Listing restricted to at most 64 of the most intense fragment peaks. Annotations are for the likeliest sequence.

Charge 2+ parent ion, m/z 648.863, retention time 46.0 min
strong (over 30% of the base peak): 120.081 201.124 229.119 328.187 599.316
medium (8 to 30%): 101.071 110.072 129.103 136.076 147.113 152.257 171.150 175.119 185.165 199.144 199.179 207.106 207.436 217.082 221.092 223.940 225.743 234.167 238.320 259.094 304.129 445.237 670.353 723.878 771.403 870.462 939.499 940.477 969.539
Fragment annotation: 147.113 = y1 +K, 445.237 = y5, 599.316 = y7 +PG, 670.353 = y8 +A, 771.403 = y9 +T, 870.462 = y10 +V, 969.539 = y11 +V, 229.119 = b2 +DL, 328.187 = b3 +V, 129.103 = y1-H2O, 201.124 = a2, 171.150 = internal-VV-CO, 199.144 = internal-VV
Candidate sequences:
1. DLVVVTAPGPGSGK, probability 99%
PTMs: none | Molecular formula: C57H97N15O19 | Intensity explained: 58% | Bond coverage: 8 of 13 | Measured neutral mass: 1295.711 Da | Order not fixed by the main ion series: D1-L2, P8-G9, P10-G13

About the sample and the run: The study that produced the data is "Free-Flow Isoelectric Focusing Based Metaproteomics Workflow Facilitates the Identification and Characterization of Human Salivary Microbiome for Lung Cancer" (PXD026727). Protease used: trypsin. For these measurements the instrument was Q Exactive Plus and fragmentation was done by HCD.